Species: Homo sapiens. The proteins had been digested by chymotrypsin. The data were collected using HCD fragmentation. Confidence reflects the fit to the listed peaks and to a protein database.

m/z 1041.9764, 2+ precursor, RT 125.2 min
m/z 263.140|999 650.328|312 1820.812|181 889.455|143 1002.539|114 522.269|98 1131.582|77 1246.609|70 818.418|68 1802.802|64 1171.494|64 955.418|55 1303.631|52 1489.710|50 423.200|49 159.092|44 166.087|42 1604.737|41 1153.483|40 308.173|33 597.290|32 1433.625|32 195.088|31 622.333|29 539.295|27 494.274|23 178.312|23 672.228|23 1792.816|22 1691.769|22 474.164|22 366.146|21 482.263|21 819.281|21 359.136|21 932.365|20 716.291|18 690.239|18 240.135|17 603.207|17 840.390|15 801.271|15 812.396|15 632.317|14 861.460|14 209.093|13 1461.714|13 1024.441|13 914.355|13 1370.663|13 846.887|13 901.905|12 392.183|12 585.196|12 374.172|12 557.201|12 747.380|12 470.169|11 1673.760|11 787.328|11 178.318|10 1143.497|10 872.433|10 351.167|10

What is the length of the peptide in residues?
A total of 19 residues.

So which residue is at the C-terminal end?
Phenylalanine, written F.

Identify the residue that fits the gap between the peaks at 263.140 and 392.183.
It works out to 129.043, which fits glutamate (E) (residue mass 129.043).

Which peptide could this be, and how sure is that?
1. GHLDVQPAALEDGWDSEPF (confidence 0.99)

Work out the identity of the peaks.
159.092 (imm. W) | 166.087 (y1) | 195.088 (b2) | 240.135 (internal-PAA) | 263.140 (y2) | 308.173 (b3) | 359.136 (internal-DGW) | 374.172 (y3-H2O) | 392.183 (y3) | 423.200 (b4) | 474.164 (internal-DGWD) | 482.263 (internal-PAALE) | 494.274 (a5) | 522.269 (b5) | 597.290 (internal-PAALED) | 622.333 (a6) | 632.317 (b6-H2O) | 650.328 (b6) | 747.380 (b7) | 818.418 (b8) | 861.460 (a9) | 872.433 (b9-NH3) | 889.455 (b9) | 901.905 (b17-H2O²⁺) | 1002.539 (b10) | 1131.582 (b11) | 1246.609 (b12) | 1303.631 (b13) | 1433.625 (y13) | 1461.714 (a14) | 1489.710 (b14) | 1604.737 (b15) | 1673.760 (b16-H2O) | 1691.769 (b16) | 1792.816 (a17) | 1802.802 (b17-H2O) | 1820.812 (b17)

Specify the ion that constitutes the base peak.
At m/z 263.140: y2, corresponding to the last 2 residues (PF), charge 1+.

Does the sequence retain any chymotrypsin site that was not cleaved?
Yes: after L3, L10 and W14 (3 in all).

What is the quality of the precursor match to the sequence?
Compared with the calculated m/z (1041.9738), the error amounts to +2.5 ppm.

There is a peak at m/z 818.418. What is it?
Ion b8 is the peak at m/z 818.418: the first 8 residues (GHLDVQPA), charge 1+.